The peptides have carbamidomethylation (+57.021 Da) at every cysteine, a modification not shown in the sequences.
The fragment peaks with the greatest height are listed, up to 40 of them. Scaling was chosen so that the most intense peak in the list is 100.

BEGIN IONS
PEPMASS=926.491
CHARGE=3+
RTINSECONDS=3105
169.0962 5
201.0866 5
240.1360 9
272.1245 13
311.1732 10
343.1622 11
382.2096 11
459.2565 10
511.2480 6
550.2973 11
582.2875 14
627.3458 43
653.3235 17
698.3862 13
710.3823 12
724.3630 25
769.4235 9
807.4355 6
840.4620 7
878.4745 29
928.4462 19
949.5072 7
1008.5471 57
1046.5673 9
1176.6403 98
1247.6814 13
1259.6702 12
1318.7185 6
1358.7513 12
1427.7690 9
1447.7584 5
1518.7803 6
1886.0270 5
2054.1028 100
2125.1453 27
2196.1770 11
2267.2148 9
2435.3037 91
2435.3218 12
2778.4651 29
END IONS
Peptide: AEAAPAAAAPAPAAKAEAAPAPAAAAPAPSGAK
Confidence in the match: 0.99
PTMs: none | Molecular formula: C122H197N35O39 | Intensity explained: 81% | Stretches of unproven order: A1-E2, P5-A6, P10-A11, P12-K15, P20-A21, P22-A23, P27-A28, P29-K33
Identified fragments: {"169.0962": "int(AP)", "201.0866": "b2", "240.1360": "int(AAP)", "272.1245": "b3", "311.1732": "int(AAPA)", "343.1622": "b4", "382.2096": "int(PAAAA)", "459.2565": "y5", "511.2480": "b6", "582.2875": "b7", "627.3458": "y7", "653.3235": "b8", "698.3862": "y8", "724.3630": "b9", "769.4235": "y9", "840.4620": "y10", "1008.5471": "y12", "1176.6403": "y14", "1247.6814": "y15", "1259.6702": "b15", "1318.7185": "y16", "1447.7584": "y17", "1518.7803": "y18", "1886.0270": "y22", "2054.1028": "y24", "2125.1453": "y25", "2196.1770": "y26", "2267.2148": "y27", "2435.3037": "y29"}

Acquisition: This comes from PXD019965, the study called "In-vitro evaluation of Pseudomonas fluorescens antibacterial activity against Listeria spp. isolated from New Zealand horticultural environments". The sample was obtained from Pseudomonas fluorescens. Cultures grown 24 h in BHI broth, pelleted; whole-cell lysates urea-denatured, cysteines alkylated with iodoacetamide, trypsin digested; nanoLC-MS/MS on TripleTOF 6600 with information-dependent acquisition, ProteinPilot search against UniProt P. fluorescens. The sample: material: cells; medium: BHI broth; time: 24 h growth; extract: whole-cell lysate, tryptic digest. The protease here was trypsin. Tandem mass spectra were obtained on TripleTOF 6600.